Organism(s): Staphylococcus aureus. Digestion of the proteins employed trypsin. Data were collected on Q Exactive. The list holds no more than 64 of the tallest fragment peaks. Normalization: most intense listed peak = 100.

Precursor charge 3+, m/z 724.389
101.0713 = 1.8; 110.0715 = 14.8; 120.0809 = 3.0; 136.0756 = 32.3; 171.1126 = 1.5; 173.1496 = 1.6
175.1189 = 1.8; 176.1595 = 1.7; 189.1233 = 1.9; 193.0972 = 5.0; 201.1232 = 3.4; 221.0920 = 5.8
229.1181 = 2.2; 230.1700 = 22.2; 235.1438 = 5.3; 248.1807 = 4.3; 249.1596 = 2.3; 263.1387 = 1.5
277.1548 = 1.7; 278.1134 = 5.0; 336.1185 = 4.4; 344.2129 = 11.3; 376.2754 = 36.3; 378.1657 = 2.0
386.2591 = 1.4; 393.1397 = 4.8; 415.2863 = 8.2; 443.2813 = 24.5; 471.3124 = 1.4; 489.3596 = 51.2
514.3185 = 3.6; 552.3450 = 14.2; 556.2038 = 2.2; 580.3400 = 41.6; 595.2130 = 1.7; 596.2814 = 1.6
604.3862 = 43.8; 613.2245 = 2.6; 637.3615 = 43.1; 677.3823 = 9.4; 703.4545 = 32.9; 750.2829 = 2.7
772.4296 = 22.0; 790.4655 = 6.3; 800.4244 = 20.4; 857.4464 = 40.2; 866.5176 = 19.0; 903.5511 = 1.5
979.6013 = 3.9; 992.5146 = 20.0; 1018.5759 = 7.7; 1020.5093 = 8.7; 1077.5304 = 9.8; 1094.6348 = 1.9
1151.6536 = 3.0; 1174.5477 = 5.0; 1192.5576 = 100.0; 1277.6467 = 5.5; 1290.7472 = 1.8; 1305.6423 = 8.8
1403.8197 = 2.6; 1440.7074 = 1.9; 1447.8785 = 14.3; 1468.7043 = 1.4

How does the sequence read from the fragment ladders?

Charge 3+ and m/z 724.389 put the neutral mass of the precursor at 2170.145 Da.

y series from the C-terminal end, starting value H2O + H+ (19.018):
y1 376.2754: +357.2576 = K(+229.16)
y2 489.3596: +113.0842 = L/I
y3 604.3862: +115.0266 = D
y4 703.4545: +99.0683 = V
y5 866.5176: +163.0631 = Y
y6 979.6013: +113.0837 = L/I
y7 1094.6348: +115.0335 = D
y8 1151.6536: +57.0188 = G
What is left from the last y ion to MH+: 1019.50 = residues not identified by this step

b ladder from the N-terminus, baseline proton = 1.007:
b1 344.2129: +343.2056 = N with the terminal +229.16
b2 443.2813: +99.0684 = V
b3 580.3400: +137.0587 = H
b4 637.3615: +57.0215 = G
b5 800.4244: +163.0629 = Y
b6 857.4464: +57.0220 = G
b7 1020.5093: +163.0629 = Y
b8 1077.5304: +57.0211 = G
b9 1192.5576: +115.0272 = D
b10 1305.6423: +113.0847 = L/I
b11 1468.7043: +163.0620 = Y

The peptide [TMT6plex]-NVHGYGYGDLYVDIK[TMT6plex] is the match, with a theoretical mass of 2170.146 Da. The masses do not tell L from I, so that choice is not read from the ladders.

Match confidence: 0.99
Matched peaks:
mz,ion
376.2754,y1+
489.3596,y2+
604.3862,y3+
703.4545,y4+
866.5176,y5+
979.6013,y6+
1094.6348,y7+
1151.6536,y8+
344.2129,b1+
443.2813,b2+
580.3400,b3+
637.3615,b4+
800.4244,b5+
857.4464,b6+
1020.5093,b7+
1077.5304,b8+
1192.5576,b9+
1305.6423,b10+
1468.7043,b11+
1174.5477,b9-H2O+
415.2863,a2+
552.3450,a3+
772.4296,a5+
992.5146,a7+
1277.6467,a10+
1440.7074,a11+
193.0972,internal-GY-CO
201.1232,internal-DL-CO
221.0920,internal-GY
229.1181,internal-DL
235.1438,internal-YV-CO
249.1596,internal-LY-CO
263.1387,internal-YV
277.1548,internal-LY
278.1134,internal-GYG
336.1185,internal-YGD
378.1657,internal-YVD
393.1397,internal-GYGD
110.0715,imm. H
136.0756,imm. Y
230.1700,cleaved tag